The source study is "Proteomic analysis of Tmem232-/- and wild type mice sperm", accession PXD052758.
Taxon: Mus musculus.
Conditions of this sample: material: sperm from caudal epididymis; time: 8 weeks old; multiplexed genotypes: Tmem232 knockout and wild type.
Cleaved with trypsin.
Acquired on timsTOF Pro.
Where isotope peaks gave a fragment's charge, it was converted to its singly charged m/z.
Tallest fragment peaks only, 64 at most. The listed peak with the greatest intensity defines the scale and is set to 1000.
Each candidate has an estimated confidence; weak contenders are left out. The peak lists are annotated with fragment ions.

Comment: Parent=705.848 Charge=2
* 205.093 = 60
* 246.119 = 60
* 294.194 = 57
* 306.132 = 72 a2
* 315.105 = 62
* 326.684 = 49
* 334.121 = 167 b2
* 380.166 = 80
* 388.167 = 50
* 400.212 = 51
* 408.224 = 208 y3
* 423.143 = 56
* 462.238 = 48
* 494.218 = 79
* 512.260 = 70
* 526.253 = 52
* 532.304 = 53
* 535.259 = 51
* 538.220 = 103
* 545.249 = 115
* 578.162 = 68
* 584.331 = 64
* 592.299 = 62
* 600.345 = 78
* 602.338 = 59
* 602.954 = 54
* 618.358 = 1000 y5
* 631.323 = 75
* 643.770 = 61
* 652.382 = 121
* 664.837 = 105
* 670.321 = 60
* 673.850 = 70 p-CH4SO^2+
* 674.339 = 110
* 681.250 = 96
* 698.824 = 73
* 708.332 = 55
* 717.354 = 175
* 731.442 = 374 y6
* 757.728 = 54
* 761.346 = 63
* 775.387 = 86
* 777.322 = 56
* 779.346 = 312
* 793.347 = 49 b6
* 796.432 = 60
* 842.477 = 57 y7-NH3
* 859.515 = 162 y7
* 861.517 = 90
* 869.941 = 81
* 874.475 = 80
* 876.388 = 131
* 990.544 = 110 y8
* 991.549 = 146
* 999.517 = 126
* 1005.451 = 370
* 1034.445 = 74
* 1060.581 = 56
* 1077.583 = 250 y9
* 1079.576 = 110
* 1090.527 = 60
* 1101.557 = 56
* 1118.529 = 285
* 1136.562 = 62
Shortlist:
- M(+15.99)WSMQIPLNFK (0.98)
Modifications: oxidation on M1
Formula: C65H99N15O16S2
Theoretical neutral mass: 1409.6836 Da
Cleavages seen: 6 of 10
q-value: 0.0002
Taxon: Mus musculus
Observed mass: 1409.681 Da
Residues the ladder does not order: M1-W2, P7-L8, N9-K11